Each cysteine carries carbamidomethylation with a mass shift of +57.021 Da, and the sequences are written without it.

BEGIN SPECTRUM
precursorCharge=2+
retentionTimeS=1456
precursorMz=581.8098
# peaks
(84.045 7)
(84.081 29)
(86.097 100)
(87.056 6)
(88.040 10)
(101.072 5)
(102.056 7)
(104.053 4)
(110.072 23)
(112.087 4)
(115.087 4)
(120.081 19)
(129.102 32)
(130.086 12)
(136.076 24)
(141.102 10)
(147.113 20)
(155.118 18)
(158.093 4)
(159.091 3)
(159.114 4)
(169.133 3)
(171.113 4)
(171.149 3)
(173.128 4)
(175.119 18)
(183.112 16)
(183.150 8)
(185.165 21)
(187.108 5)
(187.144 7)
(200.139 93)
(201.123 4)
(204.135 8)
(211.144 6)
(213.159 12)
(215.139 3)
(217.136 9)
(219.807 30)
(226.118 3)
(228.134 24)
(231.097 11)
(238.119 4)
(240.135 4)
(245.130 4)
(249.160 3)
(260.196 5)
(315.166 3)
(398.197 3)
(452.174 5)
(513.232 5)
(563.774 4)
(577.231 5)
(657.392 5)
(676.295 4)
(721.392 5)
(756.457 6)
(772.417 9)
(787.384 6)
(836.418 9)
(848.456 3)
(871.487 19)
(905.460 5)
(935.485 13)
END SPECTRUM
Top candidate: NIVDM(ox)SNLIK
Chance of being right: 0.99
Theoretical neutral mass: 1161.6064 Da
Bond coverage: 6 of 9
Protein match: Ubiquitin-like protein, putative (PF3D7_0922100, Q8I2T2)
Residues: 699-708
Precursor neutral mass: 1161.605 Da
Marked peaks: 86.097 L/I immonium; 200.139 a2; 129.102 y1-H2O; 84.081 K-NH3 immonium; 228.134 b2; 147.113 y1; 871.487 y8-CH4SO; 935.485 y8; 130.086 y1-NH3; 88.040 D immonium; 836.418 y7; 772.417 y7-CH4SO; 87.056 a1; 657.392 y6-CH4SO; 260.196 y2; 721.392 y6; 676.295 b6; 104.053 M immonium; 315.166 internal SNL

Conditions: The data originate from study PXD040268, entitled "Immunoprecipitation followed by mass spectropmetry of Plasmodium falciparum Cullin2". The sample analysed here came from Plasmodium falciparum 3D7. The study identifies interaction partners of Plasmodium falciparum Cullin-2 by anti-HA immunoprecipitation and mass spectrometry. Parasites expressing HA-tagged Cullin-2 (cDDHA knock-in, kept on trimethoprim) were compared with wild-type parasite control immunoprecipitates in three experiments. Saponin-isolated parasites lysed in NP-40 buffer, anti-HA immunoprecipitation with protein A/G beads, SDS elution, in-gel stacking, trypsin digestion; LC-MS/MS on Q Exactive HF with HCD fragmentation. The sample: material: asexual blood-stage parasites (saponin-isolated); genotype: PfCullin-2-cDDHA knock-in (HA-tagged); treatment: bait PfCullin-2-HA; extract: anti-HA immunoprecipitate. The proteins had been digested by trypsin. Fragmentation by HCD; spectra measured on Q Exactive HF.